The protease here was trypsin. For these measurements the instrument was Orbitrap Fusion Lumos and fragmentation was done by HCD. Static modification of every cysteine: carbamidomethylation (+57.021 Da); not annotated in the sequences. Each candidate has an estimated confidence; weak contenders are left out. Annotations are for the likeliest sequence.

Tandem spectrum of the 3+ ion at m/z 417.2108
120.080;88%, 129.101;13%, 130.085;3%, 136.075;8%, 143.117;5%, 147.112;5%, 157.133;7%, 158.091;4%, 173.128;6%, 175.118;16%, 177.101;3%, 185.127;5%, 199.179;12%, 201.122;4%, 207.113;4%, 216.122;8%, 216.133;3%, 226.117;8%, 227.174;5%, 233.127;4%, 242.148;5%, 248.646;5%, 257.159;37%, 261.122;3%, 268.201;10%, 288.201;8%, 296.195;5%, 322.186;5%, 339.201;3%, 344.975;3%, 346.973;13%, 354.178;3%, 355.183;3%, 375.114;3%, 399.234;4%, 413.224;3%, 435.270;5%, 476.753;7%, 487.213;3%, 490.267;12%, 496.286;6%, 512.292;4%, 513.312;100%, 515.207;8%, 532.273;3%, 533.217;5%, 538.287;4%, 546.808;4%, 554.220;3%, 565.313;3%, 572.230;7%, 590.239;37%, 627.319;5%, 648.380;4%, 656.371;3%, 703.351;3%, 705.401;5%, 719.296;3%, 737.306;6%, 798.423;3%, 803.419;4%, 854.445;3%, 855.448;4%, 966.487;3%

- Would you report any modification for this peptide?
  Modifications to report: none.

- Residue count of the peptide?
  Number of residues: 11.

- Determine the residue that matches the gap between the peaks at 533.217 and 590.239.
  The match is glycine (G): gap 57.022, residue mass 57.021.

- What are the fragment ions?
  175.12 y1 | 288.20 y2 | 513.31 y4 | 257.16 y4^2 | 216.13 b2 | 533.22 b5 | 590.24 b6 | 737.31 b7 | 158.09 y1-17 | 399.23 y3-17 | 496.29 y4-17 | 248.65 y4-17^2 | 515.21 b5-18 | 572.23 b6-18 | 719.30 b7-18 | 226.12 int(PQ) | 242.15 int(QI) | 339.20 int(PQI) | 375.11 int(SDDG) | 120.08 immonium F

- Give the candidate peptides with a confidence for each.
  - KSSDDGFPQIR 0.99